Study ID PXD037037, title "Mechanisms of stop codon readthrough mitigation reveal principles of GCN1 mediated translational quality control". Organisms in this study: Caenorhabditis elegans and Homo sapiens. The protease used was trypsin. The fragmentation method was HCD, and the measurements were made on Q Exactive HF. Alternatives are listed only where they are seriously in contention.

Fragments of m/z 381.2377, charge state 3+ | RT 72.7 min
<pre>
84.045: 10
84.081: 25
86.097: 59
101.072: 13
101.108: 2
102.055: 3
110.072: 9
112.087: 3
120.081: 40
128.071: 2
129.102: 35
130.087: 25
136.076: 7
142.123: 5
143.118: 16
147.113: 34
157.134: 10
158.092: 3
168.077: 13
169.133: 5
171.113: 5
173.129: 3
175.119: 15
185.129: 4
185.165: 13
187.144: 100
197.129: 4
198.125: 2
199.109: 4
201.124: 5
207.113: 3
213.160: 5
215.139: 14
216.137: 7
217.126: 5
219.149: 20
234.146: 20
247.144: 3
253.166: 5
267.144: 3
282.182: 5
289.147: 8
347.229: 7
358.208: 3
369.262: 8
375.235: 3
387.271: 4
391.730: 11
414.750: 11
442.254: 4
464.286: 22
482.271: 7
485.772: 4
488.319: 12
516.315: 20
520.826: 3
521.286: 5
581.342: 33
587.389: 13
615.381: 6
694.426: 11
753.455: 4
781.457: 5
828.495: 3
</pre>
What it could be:
1) TLVLRPDISK (confidence 99%)
Modified residues: none
Precursor mass error: +4.0 ppm
Intensity explained: 55%
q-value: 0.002
Measured neutral mass: 1140.691 Da
Residues the ladder does not order: R5-D7
Matched peaks: 84.081 = immonium K-NH3, 86.097 = immonium L/I, 101.108 = immonium K, 112.087 = immonium R-NH3, 129.102 = y1-H2O, 130.087 = y1-NH3, 147.113 = y1, 173.129 = int. IS-CO, 185.165 = int. LV-CO, 187.144 = a2, 197.129 = b2-H2O, 201.124 = int. IS, 213.160 = int. LV, 215.139 = b2, 216.137 = y2-H2O, 234.146 = y2, 347.229 = y3, 358.208 = y6++, 369.262 = int. VLR, 375.235 = precursor-H2O+++, 414.750 = y7++, 464.286 = y8++, 482.271 = int. LRPD, 520.826 = y9++, 828.495 = y7